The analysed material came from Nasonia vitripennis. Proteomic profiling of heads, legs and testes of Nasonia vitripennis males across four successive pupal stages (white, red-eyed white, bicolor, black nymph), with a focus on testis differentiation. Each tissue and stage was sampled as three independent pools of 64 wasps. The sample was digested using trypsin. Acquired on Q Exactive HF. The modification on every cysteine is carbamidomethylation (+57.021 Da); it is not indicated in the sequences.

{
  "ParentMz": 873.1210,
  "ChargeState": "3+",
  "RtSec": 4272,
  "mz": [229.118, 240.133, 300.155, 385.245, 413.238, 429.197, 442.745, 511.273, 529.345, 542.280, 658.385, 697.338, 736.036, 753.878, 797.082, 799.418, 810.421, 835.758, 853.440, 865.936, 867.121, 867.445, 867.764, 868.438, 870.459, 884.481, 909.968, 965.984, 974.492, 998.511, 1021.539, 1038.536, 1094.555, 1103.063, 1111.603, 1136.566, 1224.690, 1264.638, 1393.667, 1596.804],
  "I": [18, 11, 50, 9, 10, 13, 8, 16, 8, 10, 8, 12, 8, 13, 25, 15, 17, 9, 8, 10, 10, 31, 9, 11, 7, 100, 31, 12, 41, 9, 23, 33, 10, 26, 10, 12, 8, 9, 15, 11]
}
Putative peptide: LDALEKEAQLIEQDHPEEAAVIR
Estimated confidence: 0.99
Lower-ranked matches: nothing close
Modified residues: none; Molecular formula: C113H185N31O40; Error: +0.6 ppm; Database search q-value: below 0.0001; Measured neutral mass: 2616.341 Da
Assignments: 229.118 is b2 | 300.155 is b3 | 385.245 is a4 | 413.238 is b4 | 429.197 is int DALE | 442.745 is y8^2+ | 511.273 is y9^2+ | 529.345 is y5 | 542.280 is b5 | 658.385 is y6 | 697.338 is y12^2+ | 753.878 is y13^2+ | 797.082 is y21^3+ | 799.418 is b7 | 810.421 is y14^2+ | 865.936 is y15-NH3^2+ | 867.121 is precursor-H2O^3+ | 870.459 is b8 | 884.481 is y8 | 909.968 is y16^2+ | 965.984 is y17-NH3^2+ | 974.492 is y17^2+ | 998.511 is b9 | 1021.539 is y9 | 1038.536 is y18^2+ | 1103.063 is y19^2+ | 1111.603 is b10 | 1136.566 is y10 | 1224.690 is b11 | 1393.667 is y12 | 1596.804 is b14